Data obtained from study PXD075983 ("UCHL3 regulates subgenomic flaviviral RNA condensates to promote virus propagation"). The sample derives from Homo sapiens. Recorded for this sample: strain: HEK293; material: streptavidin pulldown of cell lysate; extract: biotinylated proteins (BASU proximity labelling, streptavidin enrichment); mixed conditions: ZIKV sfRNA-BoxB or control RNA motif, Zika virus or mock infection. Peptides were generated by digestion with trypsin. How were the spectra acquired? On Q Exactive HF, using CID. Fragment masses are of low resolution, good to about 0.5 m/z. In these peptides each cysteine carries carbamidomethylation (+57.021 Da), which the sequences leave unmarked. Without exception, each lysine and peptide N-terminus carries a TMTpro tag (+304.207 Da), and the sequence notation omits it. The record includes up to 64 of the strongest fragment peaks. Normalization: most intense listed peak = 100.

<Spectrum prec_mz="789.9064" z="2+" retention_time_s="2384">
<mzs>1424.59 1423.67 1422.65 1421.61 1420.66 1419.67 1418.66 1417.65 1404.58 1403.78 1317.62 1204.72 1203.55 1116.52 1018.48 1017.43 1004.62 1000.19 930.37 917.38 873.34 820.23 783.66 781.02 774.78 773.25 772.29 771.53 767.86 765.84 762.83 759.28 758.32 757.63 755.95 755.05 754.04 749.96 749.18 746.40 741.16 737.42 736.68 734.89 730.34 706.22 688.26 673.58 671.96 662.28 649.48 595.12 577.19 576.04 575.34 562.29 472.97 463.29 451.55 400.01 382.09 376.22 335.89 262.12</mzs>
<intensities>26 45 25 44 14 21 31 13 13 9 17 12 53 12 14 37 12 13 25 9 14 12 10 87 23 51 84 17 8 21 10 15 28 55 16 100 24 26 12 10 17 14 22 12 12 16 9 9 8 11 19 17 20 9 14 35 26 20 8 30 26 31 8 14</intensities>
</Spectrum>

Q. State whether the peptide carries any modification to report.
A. No modification to report.

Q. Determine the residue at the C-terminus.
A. R (arginine).

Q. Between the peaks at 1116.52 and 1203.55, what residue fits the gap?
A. The gap amounts to 87.03; the matching residue is serine (S) at residue mass 87.03.

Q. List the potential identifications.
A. ASVSGPNSPSESR
Assignment confidence: 99%

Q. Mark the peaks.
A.
mz,ion
262.12,y2
376.22,b1
463.29,b2
562.29,b3
575.34,y5
649.48,b4
662.28,y6
758.32,y7-18
781.02,precursor-18^2
873.34,y8
917.38,b7
930.37,y9
1004.62,b8
1017.43,y10
1018.48,y10 isotope
1116.52,y11
1203.55,y12
1204.72,y12 isotope
1317.62,b11
1404.58,b12

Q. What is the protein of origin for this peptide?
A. Probable E3 ubiquitin-protein ligase MID2 (MID2, Q9UJV3), residues 109 to 121.